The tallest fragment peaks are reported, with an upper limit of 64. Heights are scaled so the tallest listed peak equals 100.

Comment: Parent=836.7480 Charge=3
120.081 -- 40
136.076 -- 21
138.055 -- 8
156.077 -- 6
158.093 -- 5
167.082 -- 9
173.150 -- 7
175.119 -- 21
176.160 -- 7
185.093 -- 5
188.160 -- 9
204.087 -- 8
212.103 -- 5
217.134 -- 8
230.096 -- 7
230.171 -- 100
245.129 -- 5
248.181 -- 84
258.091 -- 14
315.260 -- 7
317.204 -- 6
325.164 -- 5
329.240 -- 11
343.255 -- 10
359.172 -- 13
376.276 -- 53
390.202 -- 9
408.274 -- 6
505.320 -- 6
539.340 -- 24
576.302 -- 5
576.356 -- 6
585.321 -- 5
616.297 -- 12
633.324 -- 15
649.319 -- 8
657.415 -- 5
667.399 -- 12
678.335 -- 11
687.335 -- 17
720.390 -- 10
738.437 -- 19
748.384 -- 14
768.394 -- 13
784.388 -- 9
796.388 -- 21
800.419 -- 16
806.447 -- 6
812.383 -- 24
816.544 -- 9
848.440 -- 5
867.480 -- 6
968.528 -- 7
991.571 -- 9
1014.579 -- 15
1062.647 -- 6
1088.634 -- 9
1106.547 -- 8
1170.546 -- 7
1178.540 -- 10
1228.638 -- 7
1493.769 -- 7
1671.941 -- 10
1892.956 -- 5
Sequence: [+229.1629]-SMQGYP[+15.9949]FNPC[+57.0215]LTEAQYK[+229.1629]
Confidence: 65%
Other contenders: [+229.1629]-SM[+15.9949]QGYPFNPC[+57.0215]LTEAQYK[+229.1629], 30%
Same sequence; the site is what is uncertain.
Neutral mass: 2507.222 Da
Annotation (best match): 120.081 [Imm-F], 136.076 [Imm-Y], 230.171 [intact tag], 317.204 [b1], 359.172 [int. FNP], 376.276 [y1], 539.340 [y2], 576.302 [b3], 616.297 [b4-17], 633.324 [b4], 667.399 [y3], 738.437 [y4], 768.394 [a5], 796.388 [b5], 867.480 [y5], 968.528 [y6], 1170.546 [b8]

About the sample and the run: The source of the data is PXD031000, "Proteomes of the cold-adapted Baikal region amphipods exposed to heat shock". Proteolysis: trypsin. Mass spectrometer: Q Exactive. The peak lists were processed by MaxQuant, which moves fragments of known charge to their 1+ m/z.